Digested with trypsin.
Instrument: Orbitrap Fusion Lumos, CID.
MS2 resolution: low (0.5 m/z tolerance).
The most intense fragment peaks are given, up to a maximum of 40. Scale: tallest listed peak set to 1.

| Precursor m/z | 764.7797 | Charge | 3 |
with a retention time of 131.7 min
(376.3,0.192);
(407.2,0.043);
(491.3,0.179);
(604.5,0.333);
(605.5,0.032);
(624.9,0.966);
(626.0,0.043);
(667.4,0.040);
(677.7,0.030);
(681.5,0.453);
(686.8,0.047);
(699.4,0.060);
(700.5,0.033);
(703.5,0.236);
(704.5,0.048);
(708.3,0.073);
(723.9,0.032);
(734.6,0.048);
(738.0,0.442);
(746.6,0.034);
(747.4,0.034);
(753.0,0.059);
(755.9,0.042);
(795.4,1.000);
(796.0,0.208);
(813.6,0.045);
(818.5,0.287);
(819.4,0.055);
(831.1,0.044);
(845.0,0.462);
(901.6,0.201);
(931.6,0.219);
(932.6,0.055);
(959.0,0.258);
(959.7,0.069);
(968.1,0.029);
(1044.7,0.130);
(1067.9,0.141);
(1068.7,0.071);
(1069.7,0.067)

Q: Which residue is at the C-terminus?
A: The residue is lysine (K).

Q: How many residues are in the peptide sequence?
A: Residues: 13.

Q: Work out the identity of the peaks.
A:
mz,ion
376.3,y1+
491.3,y2+
604.5,y3+
703.5,y4+
818.5,y5+
931.6,y6+
1044.7,y7+
813.6,b3+
624.9,b6++
681.5,b7++
738.0,b8++
795.4,b9++
845.0,b10++
901.6,b11++
959.0,b12++
605.5,y3+ isotope
704.5,y4+ isotope
819.4,y5+ isotope
932.6,y6+ isotope

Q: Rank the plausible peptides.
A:
#1 (+229.16)-K(+229.16)LIC(+57.02)C(+57.02)DILDVLDK(+229.16): firm

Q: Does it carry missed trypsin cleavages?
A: Missed cleavages: 1; C-terminal to K1.

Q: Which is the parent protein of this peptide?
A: 14-3-3 protein epsilon (YWHAE, P62258), residues 94 to 106.